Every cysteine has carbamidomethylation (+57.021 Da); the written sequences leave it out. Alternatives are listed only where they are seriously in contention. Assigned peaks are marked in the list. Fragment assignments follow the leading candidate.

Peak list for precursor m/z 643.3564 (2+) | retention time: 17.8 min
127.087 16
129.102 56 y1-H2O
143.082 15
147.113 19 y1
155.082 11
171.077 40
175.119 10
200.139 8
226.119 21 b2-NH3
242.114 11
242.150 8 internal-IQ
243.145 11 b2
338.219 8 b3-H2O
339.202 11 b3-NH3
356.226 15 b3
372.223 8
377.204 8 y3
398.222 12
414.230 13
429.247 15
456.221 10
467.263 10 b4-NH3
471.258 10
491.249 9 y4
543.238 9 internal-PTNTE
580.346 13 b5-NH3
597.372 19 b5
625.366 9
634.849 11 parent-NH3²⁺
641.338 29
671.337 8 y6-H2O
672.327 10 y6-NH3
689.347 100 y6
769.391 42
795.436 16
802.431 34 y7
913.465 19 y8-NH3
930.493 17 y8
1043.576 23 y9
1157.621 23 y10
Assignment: KNIQLPTNTEK
Confidence in the match: near certain
Mods: none | Chemical formula: C55H96N16O19 | Precursor error: -4.3 ppm | Bond coverage: 8 of 10 | Observed mass: 1284.698 Da

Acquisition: The protease used was trypsin. Acquisition was done on LTQ Orbitrap Velos.